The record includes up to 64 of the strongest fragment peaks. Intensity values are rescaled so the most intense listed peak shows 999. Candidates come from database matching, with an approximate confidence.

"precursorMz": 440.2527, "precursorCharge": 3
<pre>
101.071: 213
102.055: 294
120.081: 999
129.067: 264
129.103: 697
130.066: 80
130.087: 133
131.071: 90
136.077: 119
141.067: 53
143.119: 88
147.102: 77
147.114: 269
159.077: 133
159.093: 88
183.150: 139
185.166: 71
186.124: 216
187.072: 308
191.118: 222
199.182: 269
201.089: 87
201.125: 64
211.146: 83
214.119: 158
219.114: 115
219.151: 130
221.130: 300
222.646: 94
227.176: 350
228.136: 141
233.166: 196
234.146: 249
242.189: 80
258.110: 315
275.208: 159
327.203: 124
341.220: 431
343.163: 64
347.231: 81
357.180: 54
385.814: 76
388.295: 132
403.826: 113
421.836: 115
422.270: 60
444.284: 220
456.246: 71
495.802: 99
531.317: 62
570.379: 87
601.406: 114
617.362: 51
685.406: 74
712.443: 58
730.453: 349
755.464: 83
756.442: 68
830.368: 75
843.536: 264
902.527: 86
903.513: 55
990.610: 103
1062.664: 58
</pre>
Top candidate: AGEAFIENVLKK - high
Molecular formula: C60H99N15O18
Calculated monoisotopic mass: 1317.7293 Da
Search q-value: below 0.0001
From protein: Lipoyl synthase, mitochondrial (LIP5, P32875)
Residues: 399-410
What each peak is:
  101.07 a2+
  102.06 immonium E
  120.08 immonium F
  129.07 b2+
  129.10 y1-H2O+
  130.09 y1-NH3+
  147.11 y1+
  258.11 b3+
  275.21 y2+
  327.20 int NVL
  343.16 int ENV
  357.18 int IEN
  388.30 y3+
  422.27 y7++
  456.25 int IENV
  495.80 y8++
  531.32 y9++
  601.41 y5+
  712.44 y6-H2O+
  730.45 y6+
  843.54 y7+
  990.61 y8+

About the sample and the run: The specimen is from Saccharomyces cerevisiae. Recorded for this sample: material: mitochondria; genotype: fmp40 deletion; method: Orbitrap Exploris 480, DDA positive mode. The digest was prepared with trypsin. Fragmentation type: HCD.